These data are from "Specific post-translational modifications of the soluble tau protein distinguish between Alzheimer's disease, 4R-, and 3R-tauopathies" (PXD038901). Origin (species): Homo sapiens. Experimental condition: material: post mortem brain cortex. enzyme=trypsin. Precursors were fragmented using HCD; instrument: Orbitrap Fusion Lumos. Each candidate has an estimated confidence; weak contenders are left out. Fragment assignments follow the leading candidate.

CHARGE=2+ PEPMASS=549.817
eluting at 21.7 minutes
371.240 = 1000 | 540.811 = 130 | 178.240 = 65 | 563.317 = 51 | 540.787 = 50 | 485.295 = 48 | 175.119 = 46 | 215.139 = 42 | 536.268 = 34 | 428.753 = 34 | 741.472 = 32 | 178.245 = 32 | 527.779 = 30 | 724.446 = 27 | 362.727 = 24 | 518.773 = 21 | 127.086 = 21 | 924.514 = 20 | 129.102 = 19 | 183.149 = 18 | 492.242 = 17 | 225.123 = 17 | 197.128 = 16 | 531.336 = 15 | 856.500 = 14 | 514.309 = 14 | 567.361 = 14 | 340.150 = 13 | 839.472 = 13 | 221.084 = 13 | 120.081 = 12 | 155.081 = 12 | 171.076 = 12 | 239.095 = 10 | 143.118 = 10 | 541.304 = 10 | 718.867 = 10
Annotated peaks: y6 2+ 371.240, prec-H2O 2+ 540.811, y8 2+ 485.295, y1 175.119, a2 215.139, y7 2+ 428.753, y6 741.472, y6-NH3 724.446, y6-NH3 2+ 362.727, b8 924.514, b2-H2O 225.123, y4 531.336, y7 856.500, y4-NH3 514.309, internal-PIVTR 567.361, b3-H2O 340.150, y7-NH3 839.472, prec-NH3 2+ 541.304
Likeliest peptide: EIDPIVTRR
Match confidence: moderate
Could also be: ELDPIVTRR (very weak)
The I/L forms fit the peaks equally well.